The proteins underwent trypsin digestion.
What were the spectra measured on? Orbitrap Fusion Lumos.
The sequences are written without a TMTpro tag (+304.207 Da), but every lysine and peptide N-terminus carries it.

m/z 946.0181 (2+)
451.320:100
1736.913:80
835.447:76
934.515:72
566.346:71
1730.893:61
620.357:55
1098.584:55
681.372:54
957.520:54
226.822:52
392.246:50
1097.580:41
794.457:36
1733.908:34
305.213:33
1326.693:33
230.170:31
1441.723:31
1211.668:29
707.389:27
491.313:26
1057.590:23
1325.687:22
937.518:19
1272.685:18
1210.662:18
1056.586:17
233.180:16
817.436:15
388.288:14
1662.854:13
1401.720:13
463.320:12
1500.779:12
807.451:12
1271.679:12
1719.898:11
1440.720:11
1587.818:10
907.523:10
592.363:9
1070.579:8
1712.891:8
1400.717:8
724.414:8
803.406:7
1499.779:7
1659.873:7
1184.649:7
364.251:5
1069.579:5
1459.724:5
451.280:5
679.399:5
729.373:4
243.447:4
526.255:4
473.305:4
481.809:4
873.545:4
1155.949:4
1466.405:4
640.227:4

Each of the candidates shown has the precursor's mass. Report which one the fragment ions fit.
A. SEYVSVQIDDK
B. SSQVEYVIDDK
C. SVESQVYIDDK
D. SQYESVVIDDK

Choice C (SVESQVYIDDK). Looking at matched b and y ions, we get 10 for A, 12 for B, 20 for C and 10 for D.

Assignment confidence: 0.99
Annotated peaks: y1 at 451.320 | b5 at 835.447 | b6 at 934.515 | y2 at 566.346 | b3 at 620.357 | b7 isotope at 1098.584 | y3 at 681.372 | y5 at 957.520 | b1 at 392.246 | b7 at 1097.580 | y4 at 794.457 | cleaved tag at 305.213 | b9 isotope at 1326.693 | b4 at 707.389 | b2 at 491.313 | b9 at 1325.687 | y8 isotope at 1272.685 | b8 at 1210.662 | y6 at 1056.586 | b5-H2O at 817.436 | y9 isotope at 1401.720 | a2 at 463.320 | y10 isotope at 1500.779 | a5 at 807.451 | y8 at 1271.679 | b10 at 1440.720 | a3 at 592.363 | y9 at 1400.717 | y10 at 1499.779 | y7 at 1184.649 | a1 at 364.251 | a7 at 1069.579 | a4 at 679.399 | b2-H2O at 473.305